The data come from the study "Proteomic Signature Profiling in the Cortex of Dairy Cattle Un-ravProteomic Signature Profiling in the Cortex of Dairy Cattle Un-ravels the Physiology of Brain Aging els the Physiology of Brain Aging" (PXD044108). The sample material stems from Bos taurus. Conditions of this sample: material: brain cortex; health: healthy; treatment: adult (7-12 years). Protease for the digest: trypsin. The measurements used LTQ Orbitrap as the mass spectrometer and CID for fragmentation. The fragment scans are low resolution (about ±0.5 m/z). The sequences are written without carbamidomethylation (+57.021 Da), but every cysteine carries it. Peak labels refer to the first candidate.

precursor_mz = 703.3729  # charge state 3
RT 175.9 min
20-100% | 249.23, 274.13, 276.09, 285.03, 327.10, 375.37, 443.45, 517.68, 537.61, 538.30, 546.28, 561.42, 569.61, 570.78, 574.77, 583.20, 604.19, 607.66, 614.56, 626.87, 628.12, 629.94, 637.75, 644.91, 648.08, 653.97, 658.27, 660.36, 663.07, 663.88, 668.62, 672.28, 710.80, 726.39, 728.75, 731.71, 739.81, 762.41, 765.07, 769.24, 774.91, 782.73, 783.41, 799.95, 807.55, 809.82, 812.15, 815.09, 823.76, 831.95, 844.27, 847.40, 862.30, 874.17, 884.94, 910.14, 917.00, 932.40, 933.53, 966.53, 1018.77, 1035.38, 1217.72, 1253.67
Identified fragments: 276.09 y2, 375.37 y3, 658.27 y6, 844.27 y8, 807.55 b7, 668.62 b12^2, 917.00 b17^2, 782.73 y14^2 or b14^2, 831.95 y15^2 or b15^2
ID: GFIQVYVDQVDADIVAVTR
P(correct): 90%
Chemical formula: C95H150N24O30 | Calculated monoisotopic mass: 2107.0950 Da | Bonds covered: 6 of 18 | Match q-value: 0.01 | Order taken from the database: G1-V7, D8-D11, I14-A16, T18-R19